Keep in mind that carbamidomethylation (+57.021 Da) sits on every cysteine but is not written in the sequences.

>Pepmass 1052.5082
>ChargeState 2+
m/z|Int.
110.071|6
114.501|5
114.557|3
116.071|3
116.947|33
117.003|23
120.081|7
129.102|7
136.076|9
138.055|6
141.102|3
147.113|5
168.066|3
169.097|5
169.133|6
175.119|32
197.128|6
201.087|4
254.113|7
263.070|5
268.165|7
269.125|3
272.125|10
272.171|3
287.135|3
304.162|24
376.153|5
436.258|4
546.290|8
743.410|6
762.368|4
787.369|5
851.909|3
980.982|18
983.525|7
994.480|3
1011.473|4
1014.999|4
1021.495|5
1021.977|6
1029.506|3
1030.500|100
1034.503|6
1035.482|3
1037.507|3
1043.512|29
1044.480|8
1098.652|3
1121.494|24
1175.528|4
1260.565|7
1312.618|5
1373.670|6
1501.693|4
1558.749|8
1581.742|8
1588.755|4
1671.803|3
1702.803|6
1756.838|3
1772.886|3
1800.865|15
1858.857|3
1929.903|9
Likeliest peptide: [Acetyl]-TQINSQLRPMMSELEER (good, 85%)
PTMs: acetylation on the N-terminus
Intensity explained: 40%
Backbone bonds with an ion: 8 of 16
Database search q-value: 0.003
Protein: Laminin subunit gamma-2 (LAMC2, Q13753)
Protein's organism: Homo sapiens
Measured neutral mass: 2103.002 Da
Peak labels:
- 175.12: y1
- 304.16: y2
- 546.29: y4
- 762.37: y6
- 1121.49: y9
- 980.98: y16^2
- 272.13: b2
- 983.53: b8
- 1558.75: b13
- 1671.80: b14
- 1800.87: b15
- 1929.90: b16
- 287.14: y2-NH3
- 1260.57: y10-NH3
- 1373.67: y11-NH3
- 1588.76: y13-NH3
- 1702.80: y14-NH3
- 851.91: y14-NH3^2
- 254.11: b2-H2O
- 116.07: a1
- 1043.51: precursor-H2O^2

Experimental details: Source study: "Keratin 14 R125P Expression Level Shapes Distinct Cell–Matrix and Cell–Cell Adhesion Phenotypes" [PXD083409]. Sample species: Homo sapiens. Sample conditions: material: integrin adhesion complexes from keratinocytes; time: 72 h culture; extract: DTBP-crosslinked integrin adhesion complex isolation, in-gel trypsin digestion. The protein sample was treated with trypsin for digestion. The instrument was Q Exactive HF.